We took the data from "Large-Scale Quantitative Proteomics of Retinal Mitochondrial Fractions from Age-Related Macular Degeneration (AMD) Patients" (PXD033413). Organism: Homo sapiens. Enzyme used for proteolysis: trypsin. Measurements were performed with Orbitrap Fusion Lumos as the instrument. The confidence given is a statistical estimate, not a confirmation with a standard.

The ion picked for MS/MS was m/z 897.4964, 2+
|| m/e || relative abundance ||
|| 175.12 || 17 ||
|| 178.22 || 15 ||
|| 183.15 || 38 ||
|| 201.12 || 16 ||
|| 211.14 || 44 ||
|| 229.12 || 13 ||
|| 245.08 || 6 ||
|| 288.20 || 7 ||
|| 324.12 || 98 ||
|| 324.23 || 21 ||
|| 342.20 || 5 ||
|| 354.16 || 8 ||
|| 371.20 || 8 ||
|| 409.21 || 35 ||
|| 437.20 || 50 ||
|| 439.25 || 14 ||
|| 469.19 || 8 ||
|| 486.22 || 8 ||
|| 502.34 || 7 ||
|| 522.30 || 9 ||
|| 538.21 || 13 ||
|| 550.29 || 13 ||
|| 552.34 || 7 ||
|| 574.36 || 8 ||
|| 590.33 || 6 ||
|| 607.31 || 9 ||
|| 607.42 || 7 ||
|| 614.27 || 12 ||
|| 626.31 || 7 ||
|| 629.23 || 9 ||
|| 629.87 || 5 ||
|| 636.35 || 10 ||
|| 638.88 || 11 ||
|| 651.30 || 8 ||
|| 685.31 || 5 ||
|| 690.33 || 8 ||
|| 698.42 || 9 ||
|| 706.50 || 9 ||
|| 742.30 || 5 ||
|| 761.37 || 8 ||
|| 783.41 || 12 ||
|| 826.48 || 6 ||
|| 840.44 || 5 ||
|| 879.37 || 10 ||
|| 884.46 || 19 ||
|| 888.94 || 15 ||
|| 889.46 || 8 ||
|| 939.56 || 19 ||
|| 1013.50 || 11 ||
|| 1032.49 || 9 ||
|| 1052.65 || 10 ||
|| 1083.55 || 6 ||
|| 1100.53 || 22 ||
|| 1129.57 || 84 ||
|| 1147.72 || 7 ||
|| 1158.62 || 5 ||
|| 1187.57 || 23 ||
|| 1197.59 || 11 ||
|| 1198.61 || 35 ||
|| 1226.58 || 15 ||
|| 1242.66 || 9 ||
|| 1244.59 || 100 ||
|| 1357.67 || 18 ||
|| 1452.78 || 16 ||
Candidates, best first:
1. DLLPLLPGTIAGEIES(+27.99)K, 35%
2. another sequence or form, 65%
Measured neutral mass: 1792.978 Da
Peak labels: 690.33 -> y6, 761.37 -> y7, 1129.57 -> y11, 1242.66 -> y12, 1452.78 -> y14, 229.12 -> b2, 342.20 -> b3, 439.25 -> b4, 552.34 -> b5, 201.12 -> a2